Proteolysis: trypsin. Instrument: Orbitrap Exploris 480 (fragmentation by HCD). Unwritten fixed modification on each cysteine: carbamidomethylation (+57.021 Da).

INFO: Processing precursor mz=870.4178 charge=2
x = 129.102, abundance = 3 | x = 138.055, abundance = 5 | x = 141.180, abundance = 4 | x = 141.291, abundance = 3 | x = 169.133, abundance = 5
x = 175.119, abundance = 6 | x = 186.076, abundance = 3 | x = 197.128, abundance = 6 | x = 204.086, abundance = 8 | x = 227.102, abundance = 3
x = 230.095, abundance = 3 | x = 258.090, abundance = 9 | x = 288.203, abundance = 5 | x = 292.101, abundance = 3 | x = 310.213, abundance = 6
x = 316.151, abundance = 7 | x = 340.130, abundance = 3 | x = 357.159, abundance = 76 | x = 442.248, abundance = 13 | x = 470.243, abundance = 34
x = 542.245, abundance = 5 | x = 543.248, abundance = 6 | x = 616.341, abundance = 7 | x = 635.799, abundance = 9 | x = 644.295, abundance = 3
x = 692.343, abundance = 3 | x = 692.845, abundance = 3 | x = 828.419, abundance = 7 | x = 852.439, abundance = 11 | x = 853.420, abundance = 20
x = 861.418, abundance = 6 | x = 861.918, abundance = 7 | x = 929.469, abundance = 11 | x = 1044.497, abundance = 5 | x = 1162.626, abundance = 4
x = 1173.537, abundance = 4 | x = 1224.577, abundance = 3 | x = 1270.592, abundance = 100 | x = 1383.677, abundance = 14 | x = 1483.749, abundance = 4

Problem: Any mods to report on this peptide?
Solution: The answer is no.

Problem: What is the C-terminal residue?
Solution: R = arginine.

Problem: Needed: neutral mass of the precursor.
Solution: 1738.821 Da, the result of (m/z minus 1.00728) times 2.

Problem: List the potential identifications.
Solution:
1) CPVLPEDTPDELAQR (confidence 99%)

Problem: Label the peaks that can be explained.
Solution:
175.119  y1
616.341  y5
828.419  y7
929.469  y8
1044.497  y9
1173.537  y10
1270.592  y11
635.799  y11^2
1383.677  y12
692.343  y12^2
258.090  b2
357.159  b3
470.243  b4
230.095  a2
442.248  a4
861.418  parent-18^2
169.133  int. PV-28
197.128  int. PV
227.102  int. PE
310.213  int. PVL
692.845  y12^2+i
861.918  parent-18^2+i